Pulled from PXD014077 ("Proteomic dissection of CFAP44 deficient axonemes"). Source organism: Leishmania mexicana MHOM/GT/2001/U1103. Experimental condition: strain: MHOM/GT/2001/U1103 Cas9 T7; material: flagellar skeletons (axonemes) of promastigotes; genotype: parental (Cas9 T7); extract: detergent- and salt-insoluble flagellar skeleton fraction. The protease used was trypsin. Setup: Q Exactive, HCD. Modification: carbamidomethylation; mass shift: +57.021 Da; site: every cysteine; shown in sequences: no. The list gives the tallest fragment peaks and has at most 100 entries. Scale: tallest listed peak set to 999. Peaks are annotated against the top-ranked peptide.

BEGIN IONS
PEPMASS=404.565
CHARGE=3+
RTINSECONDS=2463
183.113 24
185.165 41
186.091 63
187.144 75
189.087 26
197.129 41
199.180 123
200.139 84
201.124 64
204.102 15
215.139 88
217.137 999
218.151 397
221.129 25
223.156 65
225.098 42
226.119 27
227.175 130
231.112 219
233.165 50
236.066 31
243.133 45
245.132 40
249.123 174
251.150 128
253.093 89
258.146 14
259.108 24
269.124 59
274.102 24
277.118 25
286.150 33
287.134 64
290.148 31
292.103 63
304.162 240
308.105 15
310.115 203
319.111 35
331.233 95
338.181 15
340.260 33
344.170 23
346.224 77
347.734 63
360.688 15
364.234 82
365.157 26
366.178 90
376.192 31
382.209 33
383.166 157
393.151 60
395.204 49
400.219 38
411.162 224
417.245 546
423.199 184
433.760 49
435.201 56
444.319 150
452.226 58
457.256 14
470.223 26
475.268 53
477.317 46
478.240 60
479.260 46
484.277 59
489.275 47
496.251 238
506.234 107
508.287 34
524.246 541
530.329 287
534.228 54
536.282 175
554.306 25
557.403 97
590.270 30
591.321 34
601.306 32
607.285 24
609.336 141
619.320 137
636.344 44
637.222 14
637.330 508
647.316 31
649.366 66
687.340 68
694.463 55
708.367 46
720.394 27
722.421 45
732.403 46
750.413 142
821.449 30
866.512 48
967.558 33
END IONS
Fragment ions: 218.151: y2; 331.233: y3; 444.319: y4; 557.403: y5; 694.463: y6; 347.734: y6^2; 866.512: y8; 433.760: y8^2; 967.558: y9; 484.277: y9^2; 245.132: b2; 200.139: y2-H2O; 201.124: y2-NH3; 217.137: a2; 274.102: int(TGD); 310.115: int(GDH); 340.260: int(LLI); 364.234: int(HLL); 366.178: int(DHL); 411.162: int(TGDH); 423.199: int(GDHL); 477.317: int(HLLI); 479.260: int(DHLL)
Ranking: {"MITGDHLLIAK": "99%"}
Bond coverage: 7 of 10
Residues whose order the peaks leave open: M1-I2, G4-D5, A10-K11